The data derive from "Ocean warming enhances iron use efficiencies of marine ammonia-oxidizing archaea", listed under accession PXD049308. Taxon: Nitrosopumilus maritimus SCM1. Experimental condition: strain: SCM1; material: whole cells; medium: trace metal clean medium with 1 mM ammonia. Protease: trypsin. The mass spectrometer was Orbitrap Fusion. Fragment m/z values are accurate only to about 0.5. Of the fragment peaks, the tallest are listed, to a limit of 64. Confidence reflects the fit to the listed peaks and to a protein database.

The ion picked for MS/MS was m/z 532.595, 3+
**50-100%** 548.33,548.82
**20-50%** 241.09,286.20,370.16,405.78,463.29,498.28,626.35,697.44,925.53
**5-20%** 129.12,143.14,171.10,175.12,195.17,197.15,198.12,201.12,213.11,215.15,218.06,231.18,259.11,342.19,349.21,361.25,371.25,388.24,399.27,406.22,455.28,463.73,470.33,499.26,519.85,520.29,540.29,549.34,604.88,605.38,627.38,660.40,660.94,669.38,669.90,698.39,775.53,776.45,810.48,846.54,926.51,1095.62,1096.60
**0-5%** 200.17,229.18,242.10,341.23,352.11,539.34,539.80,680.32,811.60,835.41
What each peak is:
175.12 y(1)
361.25 y(3)
498.28 y(4)
626.35 y(5)
697.44 y(6)
349.21 y(6)^2
810.48 y(7)
405.78 y(7)^2
925.53 y(8)
463.29 y(8)^2
519.85 y(9)^2
1095.62 y(10)
548.33 y(10)^2
604.88 y(11)^2
669.38 y(12)^2
259.11 b(2)
388.24 b(3)
286.20 y(2)-H2O
680.32 y(6)-NH3
539.34 y(10)-H2O^2
660.40 y(12)-H2O^2
241.09 b(2)-H2O
370.16 b(3)-H2O
540.29 b(5)-H2O
231.18 a(2)
371.25 b(3)-H2O+i
499.26 y(4)+i
627.38 y(5)+i
698.39 y(6)+i
811.60 y(7)+i
926.51 y(8)+i
1096.60 y(10)+i
Best match: EEEIGLDLAQHGER [confident]
Mods: none
Elemental formula: C66H106N20O26
Calculated monoisotopic mass: 1594.7587 Da
Protein: Ammonium transporter (Nmar_1698, A9A2R7)
Organism: Nitrosopumilus maritimus